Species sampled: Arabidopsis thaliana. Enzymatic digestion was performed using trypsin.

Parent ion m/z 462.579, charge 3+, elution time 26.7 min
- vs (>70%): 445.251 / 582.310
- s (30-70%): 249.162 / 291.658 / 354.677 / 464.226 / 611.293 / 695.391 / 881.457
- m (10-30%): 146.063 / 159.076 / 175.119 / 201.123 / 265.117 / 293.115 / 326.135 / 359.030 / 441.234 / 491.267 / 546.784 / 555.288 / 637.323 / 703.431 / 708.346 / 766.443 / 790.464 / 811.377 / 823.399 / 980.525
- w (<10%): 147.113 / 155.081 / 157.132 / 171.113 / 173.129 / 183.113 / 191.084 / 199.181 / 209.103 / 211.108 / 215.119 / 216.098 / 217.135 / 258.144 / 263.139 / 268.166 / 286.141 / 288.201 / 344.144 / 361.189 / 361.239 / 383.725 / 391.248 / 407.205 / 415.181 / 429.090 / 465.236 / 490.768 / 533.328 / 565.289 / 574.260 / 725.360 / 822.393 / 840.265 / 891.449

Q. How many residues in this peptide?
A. 13 residues long.

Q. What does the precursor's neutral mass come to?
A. Neutral mass: 1384.715 Da; formula: (m/z − 1.00728) × 3.

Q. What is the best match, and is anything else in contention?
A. IYEVDALHGGGVR (high)

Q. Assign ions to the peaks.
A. 175.12 = y1, 249.16 = a2, 265.12 = internal-YE-28, 286.14 = internal-VDA, 291.66 = y6^2+, 293.12 = internal-YE, 326.14 = internal-EVD-18, 344.14 = internal-EVD, 383.73 = y8^2+, 415.18 = internal-EVDA, 441.23 = y9^2+, 445.25 = y5, 490.77 = y10^2+, 555.29 = y11^2+, 565.29 = y6-17, 582.31 = y6, 695.39 = y7, 881.46 = y9, 980.53 = y10